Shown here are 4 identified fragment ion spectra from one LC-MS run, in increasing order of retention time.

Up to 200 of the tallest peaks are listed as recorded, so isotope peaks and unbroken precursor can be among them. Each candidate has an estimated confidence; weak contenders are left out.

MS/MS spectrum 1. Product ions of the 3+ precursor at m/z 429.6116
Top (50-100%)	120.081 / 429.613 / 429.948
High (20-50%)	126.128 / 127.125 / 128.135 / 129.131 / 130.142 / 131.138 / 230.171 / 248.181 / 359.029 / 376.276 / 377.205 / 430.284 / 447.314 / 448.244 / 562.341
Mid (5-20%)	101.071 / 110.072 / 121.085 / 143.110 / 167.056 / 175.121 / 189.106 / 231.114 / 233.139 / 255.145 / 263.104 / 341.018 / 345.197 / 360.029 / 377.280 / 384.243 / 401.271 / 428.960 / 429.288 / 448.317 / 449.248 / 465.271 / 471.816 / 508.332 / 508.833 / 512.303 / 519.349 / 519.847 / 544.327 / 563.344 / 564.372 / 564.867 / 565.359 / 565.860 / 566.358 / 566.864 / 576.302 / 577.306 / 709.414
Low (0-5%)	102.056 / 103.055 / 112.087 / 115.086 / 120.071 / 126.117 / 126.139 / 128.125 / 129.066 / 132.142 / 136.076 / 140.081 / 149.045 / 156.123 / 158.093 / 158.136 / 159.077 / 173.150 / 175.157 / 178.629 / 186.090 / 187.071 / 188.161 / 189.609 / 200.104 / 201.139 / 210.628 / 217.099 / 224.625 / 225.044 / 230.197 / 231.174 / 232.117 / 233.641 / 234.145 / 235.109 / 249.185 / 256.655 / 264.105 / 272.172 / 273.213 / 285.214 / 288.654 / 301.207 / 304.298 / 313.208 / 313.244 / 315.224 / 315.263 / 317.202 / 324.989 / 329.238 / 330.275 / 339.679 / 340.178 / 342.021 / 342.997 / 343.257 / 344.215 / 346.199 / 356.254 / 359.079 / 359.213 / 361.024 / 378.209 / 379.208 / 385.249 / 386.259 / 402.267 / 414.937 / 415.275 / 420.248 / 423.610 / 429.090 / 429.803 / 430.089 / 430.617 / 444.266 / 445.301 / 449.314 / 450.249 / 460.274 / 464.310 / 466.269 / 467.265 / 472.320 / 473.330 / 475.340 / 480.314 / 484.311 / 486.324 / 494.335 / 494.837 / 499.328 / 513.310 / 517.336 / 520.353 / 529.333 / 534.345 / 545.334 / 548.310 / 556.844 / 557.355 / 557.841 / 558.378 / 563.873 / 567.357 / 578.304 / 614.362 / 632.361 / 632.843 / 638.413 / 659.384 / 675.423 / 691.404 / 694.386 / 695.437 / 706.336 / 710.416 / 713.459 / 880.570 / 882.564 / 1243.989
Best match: (tmt)-DVLTK(tmt)PR
Probability: 90%
Mods: a TMT 6/10/11-plex tag on the N-terminus and a TMT 6/10/11-plex tag on K5 | Theoretical neutral mass: 1285.8124 Da | Intensity explained: 40% | Bond coverage: 6 of 6 | From protein: TBC1 domain family member 20 (Tbc1d20, F7EVY6) | Taxon: Rattus norvegicus
Fragment ions:
precursor^3	429.613
precursor^3 iso1	429.948
reporter	126.128
reporter	130.142
reporter	131.138
reporter	128.135
intact tag	230.171
reporter	129.131
reporter	127.125
precursor^3 iso2	430.284
b5^2	508.332
y6^2	471.816
y1	175.121
y2-NH3	255.145
b1	345.197
b5^2 iso1	508.833
b2	444.266
y6^2 iso1	472.320
precursor^3 iso3	430.617
intact tag iso1	231.174
b3	557.355
y2	272.172
y1-NH3	158.093
Imm-R-NH3	112.087
precursor-H2O^3	423.610
reporter iso1	132.142
y4-NH3	713.459
b5-H2O^2	499.328
reporter	126.117
reporter	128.125
y3^2	315.224
a1	317.202
b1 iso1	346.199

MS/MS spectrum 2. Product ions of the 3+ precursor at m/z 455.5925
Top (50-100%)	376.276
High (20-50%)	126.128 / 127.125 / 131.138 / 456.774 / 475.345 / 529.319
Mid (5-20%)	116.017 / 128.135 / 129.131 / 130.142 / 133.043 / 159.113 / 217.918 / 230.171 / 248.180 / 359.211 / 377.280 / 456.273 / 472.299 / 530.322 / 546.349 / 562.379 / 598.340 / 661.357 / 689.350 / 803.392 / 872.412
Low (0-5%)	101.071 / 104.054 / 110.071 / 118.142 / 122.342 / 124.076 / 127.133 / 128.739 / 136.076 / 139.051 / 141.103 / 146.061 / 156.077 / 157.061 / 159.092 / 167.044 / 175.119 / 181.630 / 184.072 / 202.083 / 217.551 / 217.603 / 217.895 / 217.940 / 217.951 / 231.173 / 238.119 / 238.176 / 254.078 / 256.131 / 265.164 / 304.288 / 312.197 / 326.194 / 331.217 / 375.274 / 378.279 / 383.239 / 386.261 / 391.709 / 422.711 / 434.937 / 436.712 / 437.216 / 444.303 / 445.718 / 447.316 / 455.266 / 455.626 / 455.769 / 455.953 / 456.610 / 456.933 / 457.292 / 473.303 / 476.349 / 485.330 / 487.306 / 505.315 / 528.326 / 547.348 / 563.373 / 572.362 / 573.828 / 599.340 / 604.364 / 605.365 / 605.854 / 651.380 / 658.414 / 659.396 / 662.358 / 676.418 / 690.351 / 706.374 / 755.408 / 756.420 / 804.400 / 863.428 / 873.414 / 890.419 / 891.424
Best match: (tmt)-ELGC(cam)NSVK(tmt)
Probability: 99%
Mods: a TMT 6/10/11-plex tag on the N-terminus, carbamidomethylation on C4 and a TMT 6/10/11-plex tag on K8 | Theoretical neutral mass: 1363.7535 Da | Intensity explained: 68% | Bond coverage: 7 of 7 | From protein: protein-ribulosamine 3-kinase (Fn3krp, F7F739) | Taxon: Rattus norvegicus
Fragment ions:
y1	376.276
b3	529.319
y2	475.345
reporter	131.138
reporter	127.125
reporter	126.128
reporter	130.142
reporter	128.135
intact tag	230.171
b4	689.350
Imm-C(cam)	133.043
b2	472.299
reporter	129.131
y1 iso1	377.280
b1	359.211
y3	562.379
a4	661.357
b3 iso1	530.322
b5	803.392
b6-H2O	872.412
b4 iso1	690.351
y2 iso1	476.349
NS internal	202.083
y4-NH3	659.396
NS-H2O internal	184.072
b6	890.419
b5 iso1	804.400
a2	444.303
y4-H2O	658.414
y4	676.418
b6 iso1	891.424
a4 iso1	662.358
b6-H2O iso1	873.414
b2 iso1	473.303
intact tag iso1	231.173
reporter	127.133
a1	331.217
y2^2	238.176

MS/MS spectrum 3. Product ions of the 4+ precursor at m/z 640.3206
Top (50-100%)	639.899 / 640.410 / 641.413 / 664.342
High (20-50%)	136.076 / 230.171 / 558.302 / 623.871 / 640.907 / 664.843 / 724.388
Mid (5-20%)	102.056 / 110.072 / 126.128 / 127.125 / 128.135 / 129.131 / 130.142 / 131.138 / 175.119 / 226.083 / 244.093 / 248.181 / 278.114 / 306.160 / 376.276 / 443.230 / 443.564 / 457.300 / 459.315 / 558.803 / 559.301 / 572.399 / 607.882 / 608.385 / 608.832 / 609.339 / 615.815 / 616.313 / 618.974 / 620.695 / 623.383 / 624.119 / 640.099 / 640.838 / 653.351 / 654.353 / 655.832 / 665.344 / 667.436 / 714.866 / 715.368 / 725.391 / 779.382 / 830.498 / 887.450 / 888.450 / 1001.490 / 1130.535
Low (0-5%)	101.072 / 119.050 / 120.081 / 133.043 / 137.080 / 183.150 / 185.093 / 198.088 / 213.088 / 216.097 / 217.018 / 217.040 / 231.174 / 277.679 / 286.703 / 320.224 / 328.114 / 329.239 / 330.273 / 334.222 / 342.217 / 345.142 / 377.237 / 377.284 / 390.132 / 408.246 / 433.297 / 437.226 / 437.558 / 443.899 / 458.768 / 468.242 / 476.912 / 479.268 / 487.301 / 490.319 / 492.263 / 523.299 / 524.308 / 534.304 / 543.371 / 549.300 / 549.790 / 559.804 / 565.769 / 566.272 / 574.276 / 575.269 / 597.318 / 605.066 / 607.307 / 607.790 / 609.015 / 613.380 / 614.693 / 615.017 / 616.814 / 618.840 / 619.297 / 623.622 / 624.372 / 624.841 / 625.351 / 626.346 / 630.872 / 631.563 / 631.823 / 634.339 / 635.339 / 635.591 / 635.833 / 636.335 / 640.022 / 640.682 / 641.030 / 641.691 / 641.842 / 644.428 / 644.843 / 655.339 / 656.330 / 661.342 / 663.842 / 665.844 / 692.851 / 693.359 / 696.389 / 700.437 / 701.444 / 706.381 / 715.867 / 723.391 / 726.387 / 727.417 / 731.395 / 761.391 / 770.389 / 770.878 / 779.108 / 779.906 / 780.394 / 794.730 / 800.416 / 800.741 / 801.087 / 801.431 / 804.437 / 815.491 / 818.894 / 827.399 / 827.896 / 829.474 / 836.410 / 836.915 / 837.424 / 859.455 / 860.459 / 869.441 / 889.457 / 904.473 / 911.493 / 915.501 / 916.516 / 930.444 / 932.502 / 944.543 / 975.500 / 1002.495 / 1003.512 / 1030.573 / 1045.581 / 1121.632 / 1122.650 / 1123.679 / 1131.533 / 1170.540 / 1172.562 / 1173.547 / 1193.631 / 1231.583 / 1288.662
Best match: (tmt)-FFEAYNETPDGTQC(cam)HRK(tmt)
Probability: 99%
Mods: a TMT 6/10/11-plex tag on the N-terminus, carbamidomethylation on C14 and a TMT 6/10/11-plex tag on K17 | Theoretical neutral mass: 2557.2426 Da | Intensity explained: 53% | Bond coverage: 13 of 16 | From protein: NADH dehydrogenase [ubiquinone] 1 alpha subcomplex subunit 11 (Ndufa11, Q80W89) | Taxon: Rattus norvegicus
Fragment ions:
y9^2	664.342
y9^2 iso1	664.843
b4	724.388
Imm-Y	136.076
y7^2	558.302
intact tag	230.171
b3	653.351
y9^2 iso2	665.344
b5	887.450
y8^2	615.815
reporter	131.138
reporter	127.125
y1	376.276
reporter	130.142
reporter	126.128
reporter	128.135
y7^2 iso1	558.803
b4 iso1	725.391
reporter	129.131
y10^2	714.866
y9^3	443.230
b6	1001.490
y10^2 iso1	715.368
b5 iso1	888.450
Imm-H	110.072
NE internal	244.093
y8^2 iso1	616.313
y9^3 iso1	443.564
YN internal	278.114
y9-NH3^2	655.832
Imm-E	102.056
NE-H2O internal	226.083
y7^2 iso2	559.301
b7	1130.535
y11^2	779.382
b3 iso1	654.353
b6 iso1	1002.495
y9^2 iso3	665.844
y12^2	836.410
b2	524.308
NE-CO internal	216.097
b1	377.237
y10^2 iso2	715.867
y8^2 iso2	616.814
y9-H2O^2	655.339
a5	859.455
a3	625.351
y9-NH3^2 iso1	656.330
Imm-Q	101.072
b7 iso1	1131.533
b4-H2O	706.381
y12^2 iso1	836.915
y11-H2O^2	770.389
PD internal	213.088
Imm-Y iso1	137.080
Imm-F	120.081
a4	696.389
y8-NH3^2	607.307
PD-CO internal	185.093
y12^2 iso2	837.424
Imm-C(cam)	133.043
y12-NH3^2	827.896
NET internal	345.142
y10^3	476.912
b8	1231.583
y9^3 iso2	443.899
y4	829.474
y11-NH3^2	770.878
y7-H2O^2	549.300
b5-H2O	869.441
y12-H2O^2	827.399
intact tag iso1	231.174
y5^2	479.268
b5 iso2	889.457
y7-NH3^2	549.790
a5 iso1	860.459
y7^2 iso3	559.804

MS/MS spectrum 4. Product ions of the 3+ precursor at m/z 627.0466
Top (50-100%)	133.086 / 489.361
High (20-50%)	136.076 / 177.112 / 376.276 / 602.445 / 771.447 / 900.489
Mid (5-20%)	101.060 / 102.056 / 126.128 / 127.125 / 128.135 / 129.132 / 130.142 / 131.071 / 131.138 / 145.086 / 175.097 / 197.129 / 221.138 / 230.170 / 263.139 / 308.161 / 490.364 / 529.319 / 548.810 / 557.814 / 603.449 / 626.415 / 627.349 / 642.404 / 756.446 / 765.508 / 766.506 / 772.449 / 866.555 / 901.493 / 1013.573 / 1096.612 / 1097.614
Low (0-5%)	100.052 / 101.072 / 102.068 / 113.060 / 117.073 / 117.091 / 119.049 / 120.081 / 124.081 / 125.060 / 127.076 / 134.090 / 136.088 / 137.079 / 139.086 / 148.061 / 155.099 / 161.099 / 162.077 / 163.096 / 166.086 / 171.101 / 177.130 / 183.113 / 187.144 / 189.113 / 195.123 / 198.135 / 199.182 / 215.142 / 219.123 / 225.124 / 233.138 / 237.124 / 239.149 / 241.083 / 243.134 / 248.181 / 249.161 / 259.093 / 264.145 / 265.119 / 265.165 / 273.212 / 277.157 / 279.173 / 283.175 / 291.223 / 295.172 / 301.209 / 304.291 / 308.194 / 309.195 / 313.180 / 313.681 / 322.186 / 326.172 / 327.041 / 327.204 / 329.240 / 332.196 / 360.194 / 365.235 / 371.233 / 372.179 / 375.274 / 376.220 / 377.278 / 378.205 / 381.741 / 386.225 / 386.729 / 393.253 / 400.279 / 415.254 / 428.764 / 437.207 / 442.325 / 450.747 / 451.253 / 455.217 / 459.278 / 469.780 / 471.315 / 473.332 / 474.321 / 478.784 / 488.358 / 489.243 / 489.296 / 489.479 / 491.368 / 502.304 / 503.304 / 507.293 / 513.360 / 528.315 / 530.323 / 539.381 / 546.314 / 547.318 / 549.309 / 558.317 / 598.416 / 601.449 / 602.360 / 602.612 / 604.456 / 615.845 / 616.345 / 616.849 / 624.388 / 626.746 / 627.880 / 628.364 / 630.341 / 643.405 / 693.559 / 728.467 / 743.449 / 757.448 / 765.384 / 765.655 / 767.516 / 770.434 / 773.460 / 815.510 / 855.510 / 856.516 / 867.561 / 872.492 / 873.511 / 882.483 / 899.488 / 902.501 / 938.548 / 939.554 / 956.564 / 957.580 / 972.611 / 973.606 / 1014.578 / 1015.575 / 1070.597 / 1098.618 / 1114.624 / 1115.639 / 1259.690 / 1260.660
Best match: (tmt)-AVEIEELTYIIK(tmt)
Probability: 99%
Mods: a TMT 6/10/11-plex tag on the N-terminus and a TMT 6/10/11-plex tag on K12 | Theoretical neutral mass: 1878.1120 Da | Intensity explained: 55% | Bond coverage: 11 of 11 | From protein: Syntaxin-5 (Stx5, Q08851) | Taxon: Rattus norvegicus
Fragment ions:
y2	489.361
y1	376.276
b6	900.489
Imm-Y	136.076
y3	602.445
b5	771.447
b4	642.404
b8-H2O	1096.612
y4	765.508
Imm-E	102.056
b6 iso1	901.493
b3	529.319
y2 iso1	490.364
y5	866.555
reporter	126.128
reporter	130.142
reporter	129.132
b8-H2O iso1	1097.614
b5 iso1	772.449
intact tag	230.170
reporter	127.125
reporter	131.138
reporter	128.135
b7	1013.573
y3 iso1	603.449
y4 iso1	766.506
YI-CO internal	249.161
EE internal	259.093
y1 iso1	377.278
TY-CO internal	237.124
b4 iso1	643.405
TY internal	265.119
b8	1114.624
EI-H2O internal	225.124
b7 iso1	1014.578
b6 iso2	902.501
y5 iso1	867.561
a6	872.492
b3 iso1	530.323
b8-H2O iso2	1098.618
EE-H2O internal	241.083
b2	400.279
Imm-Y iso1	137.079
YI internal	277.157
b1	301.209
EI internal	243.134
EIE internal	372.179
b5 iso2	773.460
b6-H2O	882.483
a5	743.449
a1	273.212
b4-H2O	624.388
LTY internal	378.205
y3 iso2	604.456
y4 iso2	767.516
b7 iso2	1015.575
LTY-H2O internal	360.194
y2 iso2	491.368

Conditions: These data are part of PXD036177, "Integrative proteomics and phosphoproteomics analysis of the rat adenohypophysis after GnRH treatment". The sample was sourced from Rattus norvegicus. Proteins were cut into peptides with trypsin. Acquired on Q Exactive HF with HCD.